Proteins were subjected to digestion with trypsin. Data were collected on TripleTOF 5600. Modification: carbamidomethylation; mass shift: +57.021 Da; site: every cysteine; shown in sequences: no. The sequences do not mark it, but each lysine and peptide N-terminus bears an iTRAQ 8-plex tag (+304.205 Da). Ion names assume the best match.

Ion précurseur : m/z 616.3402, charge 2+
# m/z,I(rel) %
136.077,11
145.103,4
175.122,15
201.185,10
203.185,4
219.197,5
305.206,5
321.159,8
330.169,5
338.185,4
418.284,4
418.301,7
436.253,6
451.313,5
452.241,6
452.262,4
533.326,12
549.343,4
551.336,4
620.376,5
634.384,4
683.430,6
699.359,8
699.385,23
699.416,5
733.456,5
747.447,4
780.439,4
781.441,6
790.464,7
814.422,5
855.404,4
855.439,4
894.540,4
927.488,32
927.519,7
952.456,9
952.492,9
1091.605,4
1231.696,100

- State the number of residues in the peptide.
  The peptide is 7 residues long.

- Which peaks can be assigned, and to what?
  - imm(Y), 136.077
- y1, 175.122
- y2-NH3, 321.159
- y2, 338.185
- b1, 418.301
- b2, 533.326
- b3, 634.384
- y5, 699.385
- b4, 781.441
- y6, 814.422
- b5, 894.540

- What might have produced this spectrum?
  {"IDTFIYR": "secure"}

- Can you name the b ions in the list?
  b1, b2, b3, b4 and b5.

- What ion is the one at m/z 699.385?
  Identity of m/z 699.385: y5 - the last 5 residues (TFIYR), charge 1+.

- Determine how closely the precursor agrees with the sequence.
  We calculate m/z 616.3530, so the error is -20.8 ppm.

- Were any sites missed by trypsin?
  No missed sites.